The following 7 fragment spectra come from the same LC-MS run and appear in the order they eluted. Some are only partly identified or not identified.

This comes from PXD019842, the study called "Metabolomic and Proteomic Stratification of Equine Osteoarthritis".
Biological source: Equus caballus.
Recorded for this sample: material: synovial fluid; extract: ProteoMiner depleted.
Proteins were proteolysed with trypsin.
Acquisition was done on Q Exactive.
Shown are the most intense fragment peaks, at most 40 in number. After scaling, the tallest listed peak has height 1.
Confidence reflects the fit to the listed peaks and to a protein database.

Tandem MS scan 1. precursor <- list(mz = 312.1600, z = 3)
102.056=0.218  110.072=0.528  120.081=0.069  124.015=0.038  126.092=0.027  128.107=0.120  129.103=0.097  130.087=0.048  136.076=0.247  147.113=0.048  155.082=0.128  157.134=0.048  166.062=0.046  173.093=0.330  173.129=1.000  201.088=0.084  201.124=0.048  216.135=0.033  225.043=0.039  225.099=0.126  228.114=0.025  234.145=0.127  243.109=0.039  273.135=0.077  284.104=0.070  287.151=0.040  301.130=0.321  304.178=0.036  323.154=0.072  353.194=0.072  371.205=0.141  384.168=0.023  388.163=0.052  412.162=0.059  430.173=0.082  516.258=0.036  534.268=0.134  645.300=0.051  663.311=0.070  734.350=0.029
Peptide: SLAEYHSK - almost certain
PTMs: none
Chemical formula: C41H63N11O14
Bond coverage: 6 of 7
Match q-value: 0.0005
Protein's organism: Equus caballus
Measured neutral mass: 933.458 Da
Order not shown by the fragments: S1-L2
Ion assignments: immonium E at 102.056, immonium H at 110.072, y1-H2O at 129.103, y1-NH3 at 130.087, immonium Y at 136.076, y1 at 147.113, int. AE-CO at 173.093, a2 at 173.129, int. AE at 201.088, b2 at 201.124, y2-H2O at 216.135, int. HS at 225.099, y2 at 234.145, int. YH-CO at 273.135, int. YH at 301.130, y5-H2O^2 at 323.154, y3-H2O at 353.194, y3 at 371.205, int. YHS at 388.163, int. EYH-H2O at 412.162, int. EYH at 430.173, y4-H2O at 516.258, y4 at 534.268, y5-H2O at 645.300, y5 at 663.311, y6 at 734.350

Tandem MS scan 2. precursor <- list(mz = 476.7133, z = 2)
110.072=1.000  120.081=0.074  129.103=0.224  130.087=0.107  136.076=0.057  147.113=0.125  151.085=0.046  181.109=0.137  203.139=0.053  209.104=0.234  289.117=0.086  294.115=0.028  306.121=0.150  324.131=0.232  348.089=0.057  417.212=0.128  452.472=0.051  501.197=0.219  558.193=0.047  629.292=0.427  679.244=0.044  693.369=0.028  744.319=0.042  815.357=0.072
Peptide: HADPDFTK + a sodium ion in place of a proton (+21.982 Da) (site open) - highly likely
Protein's organism: Equus caballus
Measured neutral mass: 951.412 Da
Ion assignments: immonium H at 110.072, immonium F at 120.081, y1-H2O at 129.103, y1-NH3 at 130.087, y1 at 147.113, a2 at 181.109, b2 at 209.104, b3-H2O at 306.121, b3 at 324.131, b5 at 558.193, y5 at 629.292, y6 at 744.319, y7 at 815.357

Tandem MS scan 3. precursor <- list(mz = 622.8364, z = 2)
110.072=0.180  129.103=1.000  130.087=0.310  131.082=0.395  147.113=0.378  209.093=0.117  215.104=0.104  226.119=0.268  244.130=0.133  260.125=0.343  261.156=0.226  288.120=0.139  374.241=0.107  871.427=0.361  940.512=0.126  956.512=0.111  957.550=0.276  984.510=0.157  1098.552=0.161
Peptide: unassigned
Measured neutral mass: 1243.658 Da

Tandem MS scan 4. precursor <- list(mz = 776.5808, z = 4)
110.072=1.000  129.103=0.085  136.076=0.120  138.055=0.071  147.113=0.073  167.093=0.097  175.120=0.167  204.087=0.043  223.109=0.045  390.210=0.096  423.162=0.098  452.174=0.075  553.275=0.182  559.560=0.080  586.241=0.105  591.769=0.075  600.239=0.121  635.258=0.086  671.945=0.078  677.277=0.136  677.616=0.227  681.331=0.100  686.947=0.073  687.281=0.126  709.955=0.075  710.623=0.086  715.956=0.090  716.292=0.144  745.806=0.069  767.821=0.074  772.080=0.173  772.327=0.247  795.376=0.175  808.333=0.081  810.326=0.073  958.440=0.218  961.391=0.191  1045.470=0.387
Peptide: C(+57.02)DN(-17.03)C(+57.02)RRPGAEPGHEGSTGHSYNQYSQR - more likely than not
Measured neutral mass: 3102.294 Da
Ion assignments: immonium H at 110.072, immonium Y at 136.076, y1 at 175.120, y3 at 390.210, b6^2 at 423.162, y4 at 553.275, b15^3 at 559.560, y9^2 at 591.769, b10^2 at 600.239, b12^2 at 677.277, y5 at 681.331, b19^3 at 686.947, b19^3 iso1 at 687.281, b20^3 at 715.956, b20^3 iso1 at 716.292, b13^2 at 745.806, parent-H2O^4 at 772.080, parent-NH3^4 at 772.327, y6 at 795.376, b22^3 at 808.333, b14^2 at 810.326, y7 at 958.440, b18^2 at 961.391, y8 at 1045.470

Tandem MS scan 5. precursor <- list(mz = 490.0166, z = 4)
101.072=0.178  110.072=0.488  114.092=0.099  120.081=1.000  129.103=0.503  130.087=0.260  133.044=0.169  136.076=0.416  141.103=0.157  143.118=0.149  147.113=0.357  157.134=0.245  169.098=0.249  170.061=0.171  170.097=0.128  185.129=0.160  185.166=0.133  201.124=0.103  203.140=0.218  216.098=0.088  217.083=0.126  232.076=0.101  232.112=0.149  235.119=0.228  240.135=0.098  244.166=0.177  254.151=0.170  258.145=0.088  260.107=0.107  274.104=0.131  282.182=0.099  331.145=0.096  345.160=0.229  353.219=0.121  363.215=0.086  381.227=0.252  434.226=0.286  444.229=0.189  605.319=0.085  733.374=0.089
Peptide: IAC(+57.02)VLPALTDGIQSHPHK - highly likely
PTMs: carbamidomethylation on C3
Chemical formula: C86H141N25O25S
Bond coverage: 7 of 17
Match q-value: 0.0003
Protein's organism: Equus caballus
Measured neutral mass: 1956.037 Da
Order not shown by the fragments: I1-A2, L5-I12, S14-H15, P16-H17
Ion assignments: immonium Q at 101.072, immonium H at 110.072, y1-H2O at 129.103, y1-NH3 at 130.087, immonium C(cam) at 133.044, y1 at 147.113, a2 at 157.134, b2 at 185.129, int. TDG at 274.104, int. LPA at 282.182, int. AC(+57.02)V at 331.145, b3 at 345.160, y3-H2O at 363.215, y3 at 381.227, b4 at 444.229, y5 at 605.319, y6 at 733.374

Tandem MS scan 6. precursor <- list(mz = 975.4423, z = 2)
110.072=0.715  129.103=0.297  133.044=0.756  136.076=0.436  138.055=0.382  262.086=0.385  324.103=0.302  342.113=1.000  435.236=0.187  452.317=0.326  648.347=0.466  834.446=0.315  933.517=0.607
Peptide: PTHVNVSVVMAEADGTC(+57.02)Y - highly likely
PTMs: carbamidomethylation on C17
Chemical formula: C82H128N22O29S2
Bond coverage: 5 of 17
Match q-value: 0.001
Measured neutral mass: 1948.870 Da
Order not shown by the fragments: P1-V4, N5-V6, S7-V8, M10-T16, C17-Y18
Ion assignments: immonium H at 110.072, immonium C(cam) at 133.044, immonium Y at 136.076, int. TC(+57.02) at 262.086, y2-H2O at 324.103, y2 at 342.113, b4 at 435.236, b6 at 648.347, b8 at 834.446, b9 at 933.517

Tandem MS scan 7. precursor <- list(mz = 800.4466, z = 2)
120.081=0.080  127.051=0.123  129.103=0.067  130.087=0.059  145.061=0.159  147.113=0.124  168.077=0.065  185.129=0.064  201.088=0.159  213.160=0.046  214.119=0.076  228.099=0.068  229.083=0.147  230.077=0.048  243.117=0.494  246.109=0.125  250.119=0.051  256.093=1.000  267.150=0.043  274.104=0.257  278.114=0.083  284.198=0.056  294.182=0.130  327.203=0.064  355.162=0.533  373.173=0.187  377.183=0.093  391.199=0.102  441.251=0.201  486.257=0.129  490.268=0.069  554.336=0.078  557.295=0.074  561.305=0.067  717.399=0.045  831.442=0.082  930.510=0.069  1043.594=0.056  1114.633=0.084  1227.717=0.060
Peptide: (+57.02)-DTVLALVNYIFFK - more likely than not
Measured neutral mass: 1598.879 Da
Ion assignments: immonium F at 120.081, y1-H2O at 129.103, y1-NH3 at 130.087, a1 at 145.061, y1 at 147.113, int. LA at 185.129, int. VL at 213.160, int. VN at 214.119, a2 at 246.109, int. NY-CO at 250.119, b2-H2O at 256.093, b2 at 274.104, int. NY at 278.114, int. VLA at 284.198, y2 at 294.182, int. LVN at 327.203, b3-H2O at 355.162, b3 at 373.173, int. VNY at 377.183, int. NYI at 391.199, y3 at 441.251, b4 at 486.257, int. LVNY at 490.268, y4 at 554.336, b5 at 557.295, y5 at 717.399, y6 at 831.442, y7 at 930.510, y8 at 1043.594, y9 at 1114.633, y10 at 1227.717